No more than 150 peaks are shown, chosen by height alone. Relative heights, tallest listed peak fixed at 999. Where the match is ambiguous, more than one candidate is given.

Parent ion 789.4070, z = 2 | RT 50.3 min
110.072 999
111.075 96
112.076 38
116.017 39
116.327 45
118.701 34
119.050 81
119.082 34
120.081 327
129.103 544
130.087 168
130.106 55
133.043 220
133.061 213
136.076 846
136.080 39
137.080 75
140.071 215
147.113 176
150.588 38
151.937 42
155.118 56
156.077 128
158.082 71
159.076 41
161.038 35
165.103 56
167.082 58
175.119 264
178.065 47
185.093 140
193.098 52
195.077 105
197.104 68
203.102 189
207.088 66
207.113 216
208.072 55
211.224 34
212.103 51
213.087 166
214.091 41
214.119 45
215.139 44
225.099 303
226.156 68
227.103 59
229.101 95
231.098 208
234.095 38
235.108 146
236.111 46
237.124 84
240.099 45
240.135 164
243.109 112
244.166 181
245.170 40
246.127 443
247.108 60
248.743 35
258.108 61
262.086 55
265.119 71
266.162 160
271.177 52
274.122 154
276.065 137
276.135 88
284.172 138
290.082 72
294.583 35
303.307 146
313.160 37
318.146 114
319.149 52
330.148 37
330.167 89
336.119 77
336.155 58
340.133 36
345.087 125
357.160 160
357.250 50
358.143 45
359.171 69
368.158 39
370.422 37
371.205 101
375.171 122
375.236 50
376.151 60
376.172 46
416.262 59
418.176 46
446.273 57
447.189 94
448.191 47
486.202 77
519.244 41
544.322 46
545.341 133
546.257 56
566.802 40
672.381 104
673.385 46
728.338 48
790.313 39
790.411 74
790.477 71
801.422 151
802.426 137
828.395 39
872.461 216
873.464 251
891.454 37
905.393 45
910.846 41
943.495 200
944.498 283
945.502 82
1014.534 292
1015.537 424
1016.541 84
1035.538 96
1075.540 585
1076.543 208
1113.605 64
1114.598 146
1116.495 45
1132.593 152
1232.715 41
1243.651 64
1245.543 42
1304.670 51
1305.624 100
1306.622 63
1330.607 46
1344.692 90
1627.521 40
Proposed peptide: AYTEVAAAEQQQLR, good, 90%
Modifications: none
Molecular formula: C67H108N20O24
Theoretical neutral mass: 1576.7845 Da
Precursor error: +9.4 ppm
Backbone bonds with an ion: 11 of 13
Protein: Envoplakin (Evpl, Q9D952)
Location: 863-876
Peak labels: 136.076: Y immonium; 137.080: Y immonium iso1; 175.119: y1+; 207.113: a2+; 214.119: AAA internal; 235.108: b2+; 236.111: b2+ iso1; 271.177: y2-NH3+; 318.146: b3-H2O+; 319.149: b3-H2O+ iso1; 330.167: TEV internal; 336.155: b3+; 416.262: y3+; 447.189: b4-H2O+; 448.191: b4-H2O+ iso1; 544.322: y4+; 546.257: b5-H2O+; 672.381: y5+; 673.385: y5+ iso1; 801.422: y6+; 802.426: y6+ iso1; 872.461: y7+; 943.495: y8+; 1014.534: y9+; 1113.605: y10+

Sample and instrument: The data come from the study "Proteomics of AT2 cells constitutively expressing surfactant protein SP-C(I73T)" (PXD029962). The sample is from Mus musculus. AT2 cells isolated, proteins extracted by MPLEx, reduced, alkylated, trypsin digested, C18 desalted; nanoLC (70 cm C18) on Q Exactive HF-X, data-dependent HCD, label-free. Sample conditions: strain: C57BL/6J; material: isolated lung alveolar type 2 cells; genotype: Sftpc I73T knock-in with Emc3 deletion in AT2 cells (I73T/CreERT;Emc3 flox/flox). Proteins were proteolysed with trypsin. Ion dissociation was performed by HCD.